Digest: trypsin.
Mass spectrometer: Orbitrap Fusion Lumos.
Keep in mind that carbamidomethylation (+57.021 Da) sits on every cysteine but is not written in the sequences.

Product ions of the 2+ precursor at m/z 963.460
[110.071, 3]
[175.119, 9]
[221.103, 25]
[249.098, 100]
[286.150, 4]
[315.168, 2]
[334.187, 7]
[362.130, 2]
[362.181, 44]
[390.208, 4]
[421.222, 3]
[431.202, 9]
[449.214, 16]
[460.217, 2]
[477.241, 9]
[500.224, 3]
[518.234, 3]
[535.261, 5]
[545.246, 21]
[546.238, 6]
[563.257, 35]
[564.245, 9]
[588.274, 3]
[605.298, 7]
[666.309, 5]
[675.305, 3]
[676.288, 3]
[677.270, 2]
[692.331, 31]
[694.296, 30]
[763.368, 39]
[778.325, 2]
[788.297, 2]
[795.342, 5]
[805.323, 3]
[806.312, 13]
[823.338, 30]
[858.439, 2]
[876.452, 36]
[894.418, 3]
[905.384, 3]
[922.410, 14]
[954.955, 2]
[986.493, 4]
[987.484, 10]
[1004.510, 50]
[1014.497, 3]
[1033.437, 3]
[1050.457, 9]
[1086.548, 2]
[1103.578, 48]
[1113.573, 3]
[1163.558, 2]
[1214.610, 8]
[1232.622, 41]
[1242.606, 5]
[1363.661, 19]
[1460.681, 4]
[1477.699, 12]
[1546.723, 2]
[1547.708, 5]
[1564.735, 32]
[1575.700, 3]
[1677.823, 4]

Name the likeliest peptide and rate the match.
[-17.0265]-QHLSNMEVQLASQSSQR - 0.99

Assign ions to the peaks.
249.098 b2 | 1004.510 y9 | 1103.578 y10 | 362.181 b3 | 1232.622 y11 | 763.368 y7 | 876.452 y8 | 563.257 b5 | 1564.735 y14 | 692.331 y6 | 694.296 b6 | 823.338 b7 | 221.103 a2 | 545.246 b5-H2O | 1363.661 y12 | 449.214 b4 | 922.410 b8 | 806.312 b7-NH3 | 1477.699 y13 | 987.484 y9-NH3 | 1050.457 b9 | 175.119 y1 | 477.241 y4 | 431.202 b4-H2O | 1214.610 y11-H2O | 334.187 a3 | 605.298 y5 | 1547.708 y14-NH3 | 535.261 a5 | 795.342 a7 | 986.493 y9-H2O | 1460.681 y13-NH3 | 390.208 y3 | 1677.823 y15 | 286.150 y2-NH3 | 676.288 b6-H2O | 805.323 b7-H2O | 905.384 b8-NH3 | 421.222 a4 | 110.071 immonium H | 588.274 y5-NH3 | 894.418 a8 | 1033.437 b9-NH3 | 675.305 y6-NH3 | 1546.723 y14-H2O | 460.217 y4-NH3 | 315.168 internal LSN | 677.270 b6-NH3 | 1163.558 b10 | 858.439 y8-H2O | 1086.548 y10-NH3

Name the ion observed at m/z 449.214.
Ion: b4. m/z: 449.214. Corresponds to the first 4 residues (QHLS), charge 1+.

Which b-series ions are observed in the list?
b2, b3, b4, b5, b6, b7, b8, b9 and b10.